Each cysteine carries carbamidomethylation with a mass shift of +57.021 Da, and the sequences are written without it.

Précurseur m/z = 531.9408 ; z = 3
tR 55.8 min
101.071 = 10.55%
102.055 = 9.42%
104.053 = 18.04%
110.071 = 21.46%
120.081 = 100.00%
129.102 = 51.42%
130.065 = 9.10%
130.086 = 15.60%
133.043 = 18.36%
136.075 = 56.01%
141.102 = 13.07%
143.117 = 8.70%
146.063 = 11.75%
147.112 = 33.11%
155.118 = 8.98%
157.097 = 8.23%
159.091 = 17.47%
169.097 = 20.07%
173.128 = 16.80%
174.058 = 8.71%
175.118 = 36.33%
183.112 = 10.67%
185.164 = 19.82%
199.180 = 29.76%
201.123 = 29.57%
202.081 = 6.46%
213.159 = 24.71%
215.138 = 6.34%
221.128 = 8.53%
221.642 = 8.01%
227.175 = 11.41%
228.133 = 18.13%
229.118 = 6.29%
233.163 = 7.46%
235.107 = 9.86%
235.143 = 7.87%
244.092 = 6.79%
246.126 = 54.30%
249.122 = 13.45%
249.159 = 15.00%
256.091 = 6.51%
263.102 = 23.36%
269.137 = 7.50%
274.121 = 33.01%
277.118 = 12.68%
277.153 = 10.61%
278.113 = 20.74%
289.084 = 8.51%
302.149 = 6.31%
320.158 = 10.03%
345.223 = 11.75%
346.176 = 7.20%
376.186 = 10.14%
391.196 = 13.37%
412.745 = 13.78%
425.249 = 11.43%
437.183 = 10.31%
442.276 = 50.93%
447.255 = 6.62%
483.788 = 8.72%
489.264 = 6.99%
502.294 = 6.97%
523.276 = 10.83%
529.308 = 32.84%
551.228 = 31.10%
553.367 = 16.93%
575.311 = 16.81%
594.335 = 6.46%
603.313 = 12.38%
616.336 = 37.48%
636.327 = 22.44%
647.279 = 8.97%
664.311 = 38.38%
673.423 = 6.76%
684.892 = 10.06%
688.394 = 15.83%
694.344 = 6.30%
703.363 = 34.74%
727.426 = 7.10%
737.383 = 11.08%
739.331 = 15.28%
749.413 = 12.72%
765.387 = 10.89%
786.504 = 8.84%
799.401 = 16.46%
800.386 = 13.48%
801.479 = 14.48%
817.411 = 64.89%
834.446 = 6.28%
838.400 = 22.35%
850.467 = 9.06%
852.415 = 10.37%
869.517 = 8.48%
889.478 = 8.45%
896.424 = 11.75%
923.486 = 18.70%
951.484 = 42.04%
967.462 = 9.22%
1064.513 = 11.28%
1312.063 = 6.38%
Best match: CIYNLLNSSSPAVR [confident]
Mods: only the fixed ones
Molecular formula: C68H112N20O22S
Share of listed intensity explained: 34%
Protein match: Coatomer subunit beta (LOC116298079, A0A6P8IBR2)
Protein positions: 249-262
Precursor neutral mass: 1592.801 Da
Order not shown by the fragments: C1-I2, A12-V13
What each peak is:
133.043	a1
136.075	imm Y
175.118	y1
221.642	y4^2
246.126	a2
274.121	b2
345.223	y3
391.196	IYN internal
425.249	y4-17
437.183	b3
442.276	y4
529.308	y5
551.228	b4
616.336	y6
647.279	b5-17
664.311	b5
703.363	y7
799.401	y8-18
800.386	y8-17
817.411	y8

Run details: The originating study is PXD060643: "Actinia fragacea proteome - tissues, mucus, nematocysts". Source organism: Actinia fragacea. The sample: material: nematocysts; extract: SDT buffer protein extract, trypsin digest. The peptides result from digestion with trypsin. Acquired on Q Exactive HF.